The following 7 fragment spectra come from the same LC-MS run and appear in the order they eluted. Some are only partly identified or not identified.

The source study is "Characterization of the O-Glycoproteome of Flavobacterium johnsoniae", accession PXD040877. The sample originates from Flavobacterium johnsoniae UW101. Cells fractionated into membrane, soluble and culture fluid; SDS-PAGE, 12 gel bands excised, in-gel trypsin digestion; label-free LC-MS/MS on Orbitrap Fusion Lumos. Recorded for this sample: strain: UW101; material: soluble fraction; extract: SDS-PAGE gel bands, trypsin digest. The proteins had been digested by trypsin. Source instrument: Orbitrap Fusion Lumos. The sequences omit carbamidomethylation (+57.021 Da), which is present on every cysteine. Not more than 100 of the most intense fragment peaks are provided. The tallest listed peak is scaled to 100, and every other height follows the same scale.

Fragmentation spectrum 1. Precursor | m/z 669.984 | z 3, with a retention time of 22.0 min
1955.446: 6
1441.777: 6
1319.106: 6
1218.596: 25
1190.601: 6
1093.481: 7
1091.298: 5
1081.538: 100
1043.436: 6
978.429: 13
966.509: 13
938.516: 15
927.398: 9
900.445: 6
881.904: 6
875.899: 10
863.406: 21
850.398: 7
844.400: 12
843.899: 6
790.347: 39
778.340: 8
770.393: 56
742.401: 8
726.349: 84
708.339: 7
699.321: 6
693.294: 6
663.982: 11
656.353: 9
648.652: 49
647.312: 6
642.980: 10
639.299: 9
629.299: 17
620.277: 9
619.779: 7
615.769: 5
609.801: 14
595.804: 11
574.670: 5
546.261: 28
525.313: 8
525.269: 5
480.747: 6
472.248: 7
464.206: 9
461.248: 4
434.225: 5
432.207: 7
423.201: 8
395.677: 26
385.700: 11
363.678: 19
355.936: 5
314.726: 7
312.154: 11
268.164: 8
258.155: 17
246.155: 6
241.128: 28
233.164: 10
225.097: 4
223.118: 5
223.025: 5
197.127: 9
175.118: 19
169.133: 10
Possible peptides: {"TRPVAMNPVDHPM(+15.99)GGGE(+14.02)GR": "90%"}
Matched intensity: 80%
Peak annotations: 169.13: int. PV-CO | 175.12: y1 | 197.13: int. PV | 241.13: b2-NH3 | 258.16: b2 | 268.16: int. PVA | 312.15: int. PVD | 363.68: y8-CH4SO 2+ | 385.70: b7 2+ | 395.68: y8 2+ | 432.21: y9-CH4SO 2+ | 434.23: b8 2+ | 464.21: y9 2+ | 525.31: b5 | 546.26: y6 | 609.80: b11 2+ | 619.78: y12 2+ | 620.28: y12 2+ isotope | 629.30: y7-CH4SO | 648.65: parent-CH4SO 3+ | 656.35: b6 | 663.98: parent-H2O 3+ | 693.29: y7 | 726.35: y8-CH4SO | 742.40: a7 | 770.39: b7 | 790.35: y8 | 843.90: y17-CH4SO 2+ | 844.40: y17-CH4SO 2+ isotope | 863.41: y9-CH4SO | 875.90: y17 2+ | 927.40: y9 | 938.52: a9 | 966.51: b9 | 978.43: y10-CH4SO | 1081.54: b10 | 1190.60: a11 | 1218.60: b11

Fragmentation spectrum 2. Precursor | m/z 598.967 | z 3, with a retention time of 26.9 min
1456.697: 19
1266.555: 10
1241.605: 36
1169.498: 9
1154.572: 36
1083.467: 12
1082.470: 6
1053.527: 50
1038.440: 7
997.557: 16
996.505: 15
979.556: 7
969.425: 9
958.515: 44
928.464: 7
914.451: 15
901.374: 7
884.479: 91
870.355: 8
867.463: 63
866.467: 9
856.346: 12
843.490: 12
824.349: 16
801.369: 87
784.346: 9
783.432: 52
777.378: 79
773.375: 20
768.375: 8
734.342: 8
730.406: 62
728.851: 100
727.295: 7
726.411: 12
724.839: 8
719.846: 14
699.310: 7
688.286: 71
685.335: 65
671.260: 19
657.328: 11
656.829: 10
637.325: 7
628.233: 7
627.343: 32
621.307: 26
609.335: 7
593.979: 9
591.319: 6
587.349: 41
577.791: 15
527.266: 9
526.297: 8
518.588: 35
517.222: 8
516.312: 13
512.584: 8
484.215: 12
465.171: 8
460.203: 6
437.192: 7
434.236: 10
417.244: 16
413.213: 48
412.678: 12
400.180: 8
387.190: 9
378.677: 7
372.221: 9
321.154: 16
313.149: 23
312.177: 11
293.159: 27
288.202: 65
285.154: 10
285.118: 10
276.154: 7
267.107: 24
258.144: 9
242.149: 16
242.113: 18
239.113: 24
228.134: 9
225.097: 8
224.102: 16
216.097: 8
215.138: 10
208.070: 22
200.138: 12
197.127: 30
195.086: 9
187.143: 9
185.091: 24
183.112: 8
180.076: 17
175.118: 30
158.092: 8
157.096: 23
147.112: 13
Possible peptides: {"AAVPSGASTGEHE(+14.02)AVELR": "90%"}
Matched intensity: 45%
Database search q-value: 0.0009
Peak annotations: 158.09: y1-NH3 | 175.12: y1 | 216.10: int. SGA | 224.10: int. PSG-H2O | 242.11: int. PSG | 242.15: b3 | 288.20: y2 | 313.15: int. PSGA | 400.18: int. PSGAS | 417.24: y3 | 434.24: y7 2+ | 516.31: y4 | 518.59: y15 3+ | 527.27: y9 2+ | 577.79: y10 2+ | 587.35: y5 | 621.31: y11 2+ | 656.83: y12 2+ | 657.33: y12 2+ isotope | 685.34: y13 2+ | 719.85: y14-H2O 2+ | 728.85: y14 2+ | 730.41: y6 | 768.38: y15-H2O 2+ | 777.38: y15 2+ | 867.46: y7 | 996.51: y8 | 1053.53: y9 | 1154.57: y10 | 1241.61: y11 | 1456.70: y14

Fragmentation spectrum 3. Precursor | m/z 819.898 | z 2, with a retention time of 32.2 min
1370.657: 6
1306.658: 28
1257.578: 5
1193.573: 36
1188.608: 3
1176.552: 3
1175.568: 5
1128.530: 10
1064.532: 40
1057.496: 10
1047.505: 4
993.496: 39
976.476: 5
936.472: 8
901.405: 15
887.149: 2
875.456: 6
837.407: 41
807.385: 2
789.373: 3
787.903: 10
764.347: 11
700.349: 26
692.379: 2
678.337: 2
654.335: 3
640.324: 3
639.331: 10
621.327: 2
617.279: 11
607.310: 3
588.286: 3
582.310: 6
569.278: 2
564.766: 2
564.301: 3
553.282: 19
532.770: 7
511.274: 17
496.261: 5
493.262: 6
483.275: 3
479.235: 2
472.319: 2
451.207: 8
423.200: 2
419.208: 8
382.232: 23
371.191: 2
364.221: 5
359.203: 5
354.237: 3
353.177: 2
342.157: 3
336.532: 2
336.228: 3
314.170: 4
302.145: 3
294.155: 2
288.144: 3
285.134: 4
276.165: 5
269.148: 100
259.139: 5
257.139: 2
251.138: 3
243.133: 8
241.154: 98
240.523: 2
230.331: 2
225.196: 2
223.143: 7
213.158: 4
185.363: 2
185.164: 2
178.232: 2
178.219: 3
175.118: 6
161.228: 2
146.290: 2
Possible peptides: {"(+26.02)-ELLEAGVHFGHM(+15.99)TR": "80%", "another sequence or form": "20%"}
Peak annotations: 175.12: y1 | 241.15: a2 | 243.13: int. LE | 251.14: b2-H2O | 257.14: int. HF-CO | 259.14: y2-NH3 | 269.15: b2 | 276.17: y2 | 285.13: int. HF | 294.16: int. GVH | 314.17: int. LEA | 342.16: int. HFG | 354.24: a3 | 359.20: y3-CH4SO | 364.22: b3-H2O | 371.19: int. LEAG | 382.23: b3 | 419.21: y7-CH4SO 2+ | 423.20: y3 | 451.21: y7 2+ | 483.28: a4 | 493.26: b4-H2O | 496.26: y4-CH4SO | 511.27: b4 | 532.77: y10-CH4SO 2+ | 553.28: y5-CH4SO | 564.30: b5-H2O | 564.77: y10 2+ | 582.31: b5 | 617.28: y5 | 621.33: b6-H2O | 639.33: b6 | 700.35: y6-CH4SO | 764.35: y6 | 787.90: parent-CH4SO 2+ | 837.41: y7-CH4SO | 875.46: b8 | 901.41: y7 | 936.47: y8-CH4SO | 993.50: y9-CH4SO | 1057.50: y9 | 1064.53: y10-CH4SO | 1128.53: y10 | 1193.57: y11-CH4SO | 1257.58: y11 | 1306.66: y12-CH4SO | 1370.66: y12

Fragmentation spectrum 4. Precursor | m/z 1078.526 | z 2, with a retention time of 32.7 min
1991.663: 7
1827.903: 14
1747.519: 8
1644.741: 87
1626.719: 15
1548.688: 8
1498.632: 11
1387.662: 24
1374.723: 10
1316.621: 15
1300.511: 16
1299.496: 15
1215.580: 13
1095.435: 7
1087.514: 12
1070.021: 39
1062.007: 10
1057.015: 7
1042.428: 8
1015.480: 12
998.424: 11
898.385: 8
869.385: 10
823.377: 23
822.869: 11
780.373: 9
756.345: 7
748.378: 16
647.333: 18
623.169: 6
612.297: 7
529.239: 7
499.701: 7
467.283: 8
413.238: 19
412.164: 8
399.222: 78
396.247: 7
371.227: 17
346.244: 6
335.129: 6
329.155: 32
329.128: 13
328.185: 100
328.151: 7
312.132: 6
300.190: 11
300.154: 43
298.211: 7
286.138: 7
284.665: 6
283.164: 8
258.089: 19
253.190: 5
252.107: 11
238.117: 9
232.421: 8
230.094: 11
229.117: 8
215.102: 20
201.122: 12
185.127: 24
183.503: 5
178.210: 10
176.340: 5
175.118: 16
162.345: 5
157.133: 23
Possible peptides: {"VDIAIPCATQN(-17.03)ELTGEDAKK": "70%", "another sequence or form": "30%"}
Peak annotations: 157.13: int. IA-CO | 185.13: int. IA | 201.12: int. DI-CO | 215.10: b2 | 229.12: int. DI | 230.09: int. PC-CO | 258.09: int. PC | 298.21: int. IAI | 300.15: int. DIA | 300.19: a3 | 328.19: b3 | 329.13: int. PCA | 346.24: y3 | 371.23: a4 | 399.22: b4 | 413.24: int. DIAI | 647.33: y6 | 748.38: y7 | 822.87: y15 2+ | 1070.02: parent-NH3 2+ | 1087.51: y10 | 1215.58: y11 | 1316.62: y12 | 1387.66: y13 | 1626.72: y15-H2O | 1644.74: y15

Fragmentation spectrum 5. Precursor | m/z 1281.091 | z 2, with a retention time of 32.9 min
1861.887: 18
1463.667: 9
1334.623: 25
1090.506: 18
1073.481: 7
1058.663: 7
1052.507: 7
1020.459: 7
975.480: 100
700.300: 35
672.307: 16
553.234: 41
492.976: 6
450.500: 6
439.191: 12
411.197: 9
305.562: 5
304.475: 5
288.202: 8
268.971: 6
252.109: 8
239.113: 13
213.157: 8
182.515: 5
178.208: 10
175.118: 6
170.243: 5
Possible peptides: {"AETHNFPTTVEPFN(+0.98)GAATGSGGEIR": "90%"}
Matched intensity: 81%
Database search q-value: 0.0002
Peak annotations: 175.12: y1 | 239.11: int. TH | 252.11: int. HN | 288.20: y2 | 411.20: a4 | 439.19: b4 | 553.23: b5 | 672.31: a6 | 700.30: b6 | 975.48: y11 | 1073.48: y12-NH3 | 1090.51: y12 | 1334.62: y14 | 1463.67: y15 | 1861.89: y19

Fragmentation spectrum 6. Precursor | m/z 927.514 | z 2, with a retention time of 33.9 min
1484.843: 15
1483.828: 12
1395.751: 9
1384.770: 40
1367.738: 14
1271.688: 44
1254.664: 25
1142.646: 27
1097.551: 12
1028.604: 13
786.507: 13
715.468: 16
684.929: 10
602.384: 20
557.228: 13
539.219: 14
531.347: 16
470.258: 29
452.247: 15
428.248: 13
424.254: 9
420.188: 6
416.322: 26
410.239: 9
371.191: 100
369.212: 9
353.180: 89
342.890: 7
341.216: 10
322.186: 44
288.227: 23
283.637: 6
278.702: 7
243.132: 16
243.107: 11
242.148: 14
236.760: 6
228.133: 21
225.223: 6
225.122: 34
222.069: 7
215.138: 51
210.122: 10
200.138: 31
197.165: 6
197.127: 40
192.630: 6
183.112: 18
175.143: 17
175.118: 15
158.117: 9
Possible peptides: not identified

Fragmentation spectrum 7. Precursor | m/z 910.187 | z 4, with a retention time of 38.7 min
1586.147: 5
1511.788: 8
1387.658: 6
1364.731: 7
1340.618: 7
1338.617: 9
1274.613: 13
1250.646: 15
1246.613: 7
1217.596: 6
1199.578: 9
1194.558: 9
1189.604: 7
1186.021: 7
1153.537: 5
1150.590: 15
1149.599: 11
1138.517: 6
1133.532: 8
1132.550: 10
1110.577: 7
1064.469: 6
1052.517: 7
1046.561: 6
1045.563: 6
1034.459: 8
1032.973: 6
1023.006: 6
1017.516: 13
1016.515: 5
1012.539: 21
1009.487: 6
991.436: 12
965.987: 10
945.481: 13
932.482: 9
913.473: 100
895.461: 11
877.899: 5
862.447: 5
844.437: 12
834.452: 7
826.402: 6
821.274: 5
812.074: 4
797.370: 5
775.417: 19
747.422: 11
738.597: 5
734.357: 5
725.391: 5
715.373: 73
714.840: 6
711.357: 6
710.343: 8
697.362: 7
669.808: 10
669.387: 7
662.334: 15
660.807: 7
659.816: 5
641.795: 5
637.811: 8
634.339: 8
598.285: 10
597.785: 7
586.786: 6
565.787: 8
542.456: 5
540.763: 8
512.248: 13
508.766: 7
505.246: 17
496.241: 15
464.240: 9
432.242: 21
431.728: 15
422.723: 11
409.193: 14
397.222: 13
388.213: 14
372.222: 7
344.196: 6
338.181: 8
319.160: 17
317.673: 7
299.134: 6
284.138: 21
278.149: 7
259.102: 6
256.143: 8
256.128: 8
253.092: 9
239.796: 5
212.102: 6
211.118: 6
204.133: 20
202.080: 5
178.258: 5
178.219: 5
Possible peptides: {"HDRPGVLSM(+15.99)ANSGPGTN(+0.98)GSQFFITHVPTPWLDGK": "80%", "HDRPGVLSM(+15.99)ANSGPGTNGSQ(+0.98)FFITHVPTPWLDGK": "20%"}
The peaks do not settle the modification site.
Peak annotations (first sequence): 202.08: int. NS | 204.13: y2 | 212.10: int. GPG | 253.09: b2 | 256.13: int. PGT | 256.14: int. PW-CO | 259.10: int. NSG | 284.14: int. PW | 299.13: int. SGPG | 319.16: y3 | 338.18: int. THV | 388.21: b7 2+ | 397.22: int. PWL | 409.19: b3 | 422.72: b8-H2O 2+ | 431.73: b8 2+ | 432.24: y4 | 496.24: b9-H2O 2+ | 505.25: b9 2+ | 512.25: int. PWLD | 540.76: b10 2+ | 597.79: b11 2+ | 598.29: b11 2+ isotope | 634.34: a6 | 660.81: b13-H2O 2+ | 662.33: b6 | 669.81: b13 2+ | 697.36: y6-H2O | 710.34: int. PTPWLD | 715.37: y6 | 747.42: a7 | 775.42: b7 | 797.37: b16 2+ | 834.45: a8 | 844.44: b8-H2O | 862.45: b8 | 895.46: y8-H2O | 913.47: y8 | 945.48: b9-CH4SO | 1009.49: b9 | 1012.54: y9 | 1016.52: b10-CH4SO | 1023.01: y18 2+ | 1064.47: b21 2+ | 1149.60: y10 | 1194.56: b11 | 1217.60: b12-CH4SO | 1250.65: y11 | 1274.61: b13-CH4SO | 1338.62: b13